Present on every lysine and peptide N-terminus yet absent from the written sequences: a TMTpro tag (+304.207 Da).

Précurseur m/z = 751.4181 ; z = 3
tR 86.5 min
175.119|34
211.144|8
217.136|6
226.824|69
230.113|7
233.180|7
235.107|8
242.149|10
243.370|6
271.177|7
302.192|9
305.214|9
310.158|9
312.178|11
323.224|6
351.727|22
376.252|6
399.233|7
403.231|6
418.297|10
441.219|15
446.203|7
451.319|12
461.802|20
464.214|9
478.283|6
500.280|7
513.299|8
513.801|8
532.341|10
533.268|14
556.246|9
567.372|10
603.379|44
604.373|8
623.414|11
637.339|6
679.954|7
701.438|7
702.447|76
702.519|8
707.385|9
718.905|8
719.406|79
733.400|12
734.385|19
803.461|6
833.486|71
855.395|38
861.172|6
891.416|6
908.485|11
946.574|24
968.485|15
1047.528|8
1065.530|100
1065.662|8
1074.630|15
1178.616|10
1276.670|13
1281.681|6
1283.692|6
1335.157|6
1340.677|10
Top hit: LNAVMIQIPIGLEDQ[Deamidated]HR (prob. 0.99)
PTMs: deamidation on Q15
Elemental formula: C93[13C]7H167N25[15N]2O29S
Matched intensity: 51%
From protein: Elongation factor G 2 (fusA2, Q6MP77)
Residues: 160-176
Protein's organism: Bdellovibrio bacteriovorus
Order not fixed by the main ion series: G11-E13
Ion assignments:
175.119|34 "y_1"
211.144|8 "internal IP"
217.136|6 "none"
226.824|69 "none"
230.113|7 "none"
233.180|7 "none"
235.107|8 "none"
242.149|10 "internal IQ"
243.370|6 "none"
271.177|7 "none"
302.192|9 "none"
305.214|9 "cleaved tag"
310.158|9 "none"
312.178|11 "y_2"
323.224|6 "none"
351.727|22 "none"
376.252|6 "none"
399.233|7 "none"
403.231|6 "none"
418.297|10 "b_1"
441.219|15 "y_3"
446.203|7 "none"
451.319|12 "none"
461.802|20 "none"
464.214|9 "none"
478.283|6 "none"
500.280|7 "none"
513.299|8 "none"
513.801|8 "none"
532.341|10 "b_2"
533.268|14 "y_9++"
556.246|9 "y_4"
567.372|10 "none"
603.379|44 "b_3"
604.373|8 "none"
623.414|11 "none"
637.339|6 "none"
679.954|7 "none"
701.438|7 "none"
702.447|76 "b_4"
702.519|8 "none"
707.385|9 "none"
718.905|8 "none"
719.406|79 "none"
733.400|12 "none"
734.385|19 "none"
803.461|6 "none"
833.486|71 "b_5"
855.395|38 "y_7"
861.172|6 "none"
891.416|6 "none"
908.485|11 "none"
946.574|24 "b_6"
968.485|15 "y_8"
1047.528|8 "y_9-H2O"
1065.530|100 "y_9"
1065.662|8 "none"
1074.630|15 "b_7"
1178.616|10 "y_10"
1276.670|13 "none"
1281.681|6 "none"
1283.692|6 "none"
1335.157|6 "none"
1340.677|10 "none"

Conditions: Proteolysis was carried out with trypsin. MS used: Orbitrap Fusion Lumos.